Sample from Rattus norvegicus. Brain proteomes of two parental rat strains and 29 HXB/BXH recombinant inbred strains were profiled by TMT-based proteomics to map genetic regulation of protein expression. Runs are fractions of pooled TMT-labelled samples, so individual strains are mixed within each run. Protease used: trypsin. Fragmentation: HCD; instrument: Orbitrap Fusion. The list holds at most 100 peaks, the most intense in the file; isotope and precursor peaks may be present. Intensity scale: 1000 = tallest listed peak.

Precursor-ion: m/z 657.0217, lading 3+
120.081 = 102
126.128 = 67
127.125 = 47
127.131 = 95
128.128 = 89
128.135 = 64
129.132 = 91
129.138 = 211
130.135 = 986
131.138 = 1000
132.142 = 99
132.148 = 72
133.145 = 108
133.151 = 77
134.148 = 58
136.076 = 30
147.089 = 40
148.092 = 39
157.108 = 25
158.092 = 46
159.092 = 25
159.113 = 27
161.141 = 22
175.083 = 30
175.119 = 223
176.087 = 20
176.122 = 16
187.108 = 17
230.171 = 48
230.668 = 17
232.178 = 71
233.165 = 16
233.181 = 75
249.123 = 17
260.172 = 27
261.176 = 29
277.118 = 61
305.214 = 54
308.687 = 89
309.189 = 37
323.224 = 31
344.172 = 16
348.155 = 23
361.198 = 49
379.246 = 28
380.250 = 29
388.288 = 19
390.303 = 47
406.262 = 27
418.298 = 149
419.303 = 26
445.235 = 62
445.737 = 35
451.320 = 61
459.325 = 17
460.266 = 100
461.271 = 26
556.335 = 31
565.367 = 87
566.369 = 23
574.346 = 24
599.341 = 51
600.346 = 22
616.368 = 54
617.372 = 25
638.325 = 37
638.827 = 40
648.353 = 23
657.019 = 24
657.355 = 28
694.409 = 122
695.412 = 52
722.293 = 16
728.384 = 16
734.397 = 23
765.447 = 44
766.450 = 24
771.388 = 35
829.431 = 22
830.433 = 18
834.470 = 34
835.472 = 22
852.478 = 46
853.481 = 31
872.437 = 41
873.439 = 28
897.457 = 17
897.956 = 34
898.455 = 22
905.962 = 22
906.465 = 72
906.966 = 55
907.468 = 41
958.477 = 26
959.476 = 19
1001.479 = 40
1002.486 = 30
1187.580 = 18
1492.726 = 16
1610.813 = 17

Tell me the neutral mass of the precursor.
Computed: 1968.043 Da. Method: (m/z − 1.00728) × 3.

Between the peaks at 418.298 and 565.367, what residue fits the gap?
The spacing comes out at 147.069. That corresponds to phenylalanine (F), residue mass 147.068.

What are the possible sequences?
[TMTpro]-LFEASVETGDRVWR (prob. 99%)

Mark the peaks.
131.138 = tag reporter | 130.135 = tag reporter | 175.119 = y1 | 129.138 = tag reporter | 418.298 = b1 | 694.409 = b3 | 133.145 = tag reporter | 120.081 = Imm-F | 460.266 = y3 | 132.142 = tag reporter | 127.131 = tag reporter | 129.132 = tag reporter | 308.687 = y4²⁺ | 128.128 = tag reporter | 565.367 = b2 | 133.151 = tag reporter | 132.148 = tag reporter | 126.128 = tag reporter | 128.135 = tag reporter | 445.235 = y7²⁺ | 277.118 = internal FE | 134.148 = tag reporter | 305.214 = intact tag | 616.368 = y4 | 695.412 = b3 isotope | 599.341 = y4-NH3 | 361.198 = y2 | 127.125 = tag reporter | 390.303 = a1 | 158.092 = y1-NH3 | 852.478 = b5 | 765.447 = b4 | 872.437 = y7-NH3 | 638.827 = y11²⁺ isotope | 1001.479 = y8-NH3 | 638.325 = y11²⁺ | 309.189 = y4²⁺ isotope | 445.737 = y7²⁺ isotope | 771.388 = y6-NH3 | 834.470 = b5-H2O | 853.481 = b5 isotope | 1002.486 = y8-NH3 isotope | 657.355 = precursor³⁺ isotope | 873.439 = y7-NH3 isotope | 159.113 = internal SV-CO | 461.271 = y3 isotope | 419.303 = b1 isotope | 157.108 = y1-H2O | 159.092 = Imm-W | 617.372 = y4 isotope | 766.450 = b4 isotope | 657.019 = precursor³⁺ | 348.155 = internal FEA | 566.369 = b2 isotope | 600.346 = y4-NH3 isotope | 835.472 = b5-H2O isotope | 1187.580 = y10-NH3 | 249.123 = internal FE-CO | 187.108 = internal SV | 344.172 = y2-NH3 | 176.122 = y1 isotope

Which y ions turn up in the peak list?
y1, y2, y3, y4, y7 and y11.

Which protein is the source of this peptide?
Cytosol aminopeptidase (Lap3, Q68FS4), residues 418 to 431.